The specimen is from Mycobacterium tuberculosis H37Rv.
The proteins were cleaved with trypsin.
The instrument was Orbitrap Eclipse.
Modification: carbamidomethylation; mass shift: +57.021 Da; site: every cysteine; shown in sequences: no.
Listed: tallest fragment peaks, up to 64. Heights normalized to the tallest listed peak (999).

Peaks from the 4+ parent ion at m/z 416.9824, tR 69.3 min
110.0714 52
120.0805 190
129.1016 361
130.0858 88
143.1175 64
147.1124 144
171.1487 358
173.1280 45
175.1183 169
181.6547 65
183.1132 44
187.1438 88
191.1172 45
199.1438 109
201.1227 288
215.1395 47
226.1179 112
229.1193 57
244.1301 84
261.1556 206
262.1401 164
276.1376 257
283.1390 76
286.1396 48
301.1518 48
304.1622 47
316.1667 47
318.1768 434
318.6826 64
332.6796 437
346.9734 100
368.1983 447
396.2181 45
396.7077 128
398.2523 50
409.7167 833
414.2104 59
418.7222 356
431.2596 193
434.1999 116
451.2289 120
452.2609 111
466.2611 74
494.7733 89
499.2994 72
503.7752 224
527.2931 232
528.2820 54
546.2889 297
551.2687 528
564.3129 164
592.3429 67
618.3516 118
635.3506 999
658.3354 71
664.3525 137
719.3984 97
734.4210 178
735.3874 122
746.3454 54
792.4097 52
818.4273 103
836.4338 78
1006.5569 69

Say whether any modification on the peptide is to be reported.
Negative.

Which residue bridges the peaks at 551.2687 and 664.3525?
With a residue mass of 113.0841, leucine or isoleucine (L/I) matches the gap of 113.0838.

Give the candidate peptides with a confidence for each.
RQEHLATLGLDLGNK 99%

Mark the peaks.
m/z 409.7167: b7-18(2+)
m/z 551.2687: b4
m/z 368.1983: b6(2+)
m/z 332.6796: b5(2+)
m/z 318.1768: y3
m/z 129.1016: y1-18
m/z 418.7222: b7(2+)
m/z 546.2889: y5
m/z 201.1227: LD-28 internal
m/z 276.1376: b4(2+)
m/z 503.7752: b9(2+)
m/z 261.1556: y2
m/z 431.2596: y4
m/z 147.1124: y1
m/z 664.3525: b5
m/z 735.3874: b6
m/z 818.4273: b7-18
m/z 494.7733: b9-18(2+)
m/z 130.0858: y1-17
m/z 187.1438: TL-28 internal
m/z 244.1301: y2-17
m/z 836.4338: b7
m/z 466.2611: b8-18(2+)
m/z 414.2104: b3
m/z 229.1193: LD internal
m/z 528.2820: y5-18
m/z 110.0714: imm H
m/z 286.1396: GLD internal
m/z 301.1518: y3-17
m/z 215.1395: TL internal
Likely co-fragmented peptide: VVALFER/2 at m/z 417.25, with y1 175.1183, b2 199.1438, y2 304.1622, y3 451.2289, y4 564.3129, y5 635.3506, y6 734.4210